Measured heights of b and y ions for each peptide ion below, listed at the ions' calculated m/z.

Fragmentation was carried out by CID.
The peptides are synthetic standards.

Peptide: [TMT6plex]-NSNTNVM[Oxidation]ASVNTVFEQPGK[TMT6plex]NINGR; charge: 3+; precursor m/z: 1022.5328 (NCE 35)
542.825,118 [y8²⁺]
606.854,118 [y9²⁺]
744.910,118 [y11²⁺]
760.379,118 [b5]
794.444,59 [y12²⁺]
844.968,59 [y13²⁺]
859.447,176 [b6]
951.523,118 [y15²⁺]
987.590,999 [y7]
1006.482,118 [b7]
1077.520,59 [b8]
1084.642,235 [y8]
1212.701,59 [y9]
1263.620,59 [b10]
1304.166,59 [b20²⁺]
1341.744,59 [y10]
1446.240,118 [b23²⁺]
1488.812,118 [y11]

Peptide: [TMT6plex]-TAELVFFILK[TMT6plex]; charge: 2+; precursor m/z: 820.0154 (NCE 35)
331.218,130 [b1]
376.276,410 [y1]
402.255,120 [b2]
489.360,480 [y2]
531.298,669 [b3]
602.444,360 [y3]
644.382,719 [b4]
743.450,969 [b5]
749.512,529 [y4]
890.518,539 [b6]
896.581,999 [y5]
995.649,480 [y6]
1037.587,529 [b7]
1108.733,390 [y7]
1150.671,410 [b8]
1237.776,170 [y8]
1263.755,210 [b9]
1308.813,170 [y9]

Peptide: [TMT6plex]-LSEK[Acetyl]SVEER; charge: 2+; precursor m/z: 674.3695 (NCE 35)
304.162,769 [y2]
343.254,290 [b1]
365.221,20 [b4²⁺]
408.737,20 [b5²⁺]
430.286,130 [b2]
433.204,40 [y3]
532.273,80 [y4]
559.329,370 [b3]
619.305,130 [y5]
729.434,320 [b4]
789.410,410 [y6]
816.466,330 [b5]
915.535,300 [b6]
918.453,100 [y7]
1005.485,609 [y8]
1044.578,999 [b7]
1173.620,380 [b8]

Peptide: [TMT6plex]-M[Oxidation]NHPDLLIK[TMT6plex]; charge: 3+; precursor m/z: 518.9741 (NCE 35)
314.657,89 [b3²⁺]
376.276,710 [y1]
377.206,67 [b1]
420.697,755 [b5²⁺]
464.307,799 [y6²⁺]
477.239,910 [b6²⁺]
489.360,999 [y2]
491.249,22 [b2]
533.781,599 [b7²⁺]
590.323,222 [b8²⁺]
602.444,422 [y3]
628.307,799 [b3]
715.528,355 [y4]
830.555,67 [y5]
927.608,67 [y6]

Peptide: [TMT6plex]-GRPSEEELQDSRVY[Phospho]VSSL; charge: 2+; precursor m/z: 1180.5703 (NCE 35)
443.293,60 [b2]
685.841,20 [b10²⁺]
729.357,10 [b11²⁺]
738.343,20 [y12²⁺]
756.420,70 [b5]
807.408,100 [b12²⁺]
856.942,70 [b13²⁺]
867.385,20 [y14²⁺]
885.463,110 [b6]
903.434,30 [y7]
910.901,250 [y15²⁺]
978.457,100 [b14²⁺]
990.466,629 [y8]
1014.505,170 [b7]
1027.991,70 [b15²⁺]
1037.478,30 [y17²⁺]
1071.507,70 [b16²⁺]
1105.493,100 [y9]
1115.023,110 [b17²⁺]
1127.589,80 [b8]
1255.648,50 [b9]
1346.635,40 [y11]
1370.675,999 [b10]
1457.707,40 [b11]
1475.678,20 [y12]
1604.720,10 [y13]
1820.795,30 [y15]
1917.848,40 [y16]

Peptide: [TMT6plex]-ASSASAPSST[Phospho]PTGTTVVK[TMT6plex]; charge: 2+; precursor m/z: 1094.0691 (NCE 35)
376.276,140 [y1]
388.239,30 [b2]
475.344,120 [y2]
546.308,70 [b4]
574.413,30 [y3]
606.826,30 [y9²⁺]
633.341,120 [b5]
675.460,40 [y4]
704.378,410 [b6]
742.384,50 [y12²⁺]
776.508,30 [y5]
777.903,40 [y13²⁺]
801.430,30 [b7]
821.419,20 [y14²⁺]
833.529,150 [y6]
888.462,160 [b8]
934.577,30 [y7]
975.494,70 [b9]
1031.630,999 [y8]
1156.508,50 [b10]
1299.676,60 [y10]
1386.708,40 [y11]
1483.761,190 [y12]
1554.798,20 [y13]
1641.830,20 [y14]
1712.867,20 [y15]
1811.863,40 [b17]
1886.931,10 [y17]